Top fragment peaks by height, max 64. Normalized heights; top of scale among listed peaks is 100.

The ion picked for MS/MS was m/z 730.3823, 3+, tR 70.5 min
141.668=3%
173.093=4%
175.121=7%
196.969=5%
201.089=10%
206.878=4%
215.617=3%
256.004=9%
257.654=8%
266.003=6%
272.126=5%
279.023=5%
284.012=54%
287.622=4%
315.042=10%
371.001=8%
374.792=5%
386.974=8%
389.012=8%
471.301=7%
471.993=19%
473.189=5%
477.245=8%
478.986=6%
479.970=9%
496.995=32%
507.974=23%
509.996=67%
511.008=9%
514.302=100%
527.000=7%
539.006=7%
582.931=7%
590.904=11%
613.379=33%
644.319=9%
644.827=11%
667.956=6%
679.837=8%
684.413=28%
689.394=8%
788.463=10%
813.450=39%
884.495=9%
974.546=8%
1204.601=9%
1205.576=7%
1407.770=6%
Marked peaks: {"175.121": "y1", "514.302": "y4", "257.654": "y4(2+)", "613.379": "y5", "684.413": "y6", "813.450": "y7", "884.495": "y8", "471.301": "b4", "974.546": "b8", "1204.601": "b10", "272.126": "int(AEA)", "473.189": "int(LEDD)"}
Assignment: FPLIFNLEDDTAEAVPLER (prob. 99%)
Formula: C100H153N23O32
Error: +9.1 ppm
Source protein: Arylsulfatase G (ARSG, Q96EG1)
Location: 452-470
Protein's organism: Homo sapiens
Observed mass: 2188.125 Da

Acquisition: The sample was taken from Homo sapiens. The digestion used trypsin. The peptide ions were fragmented by HCD.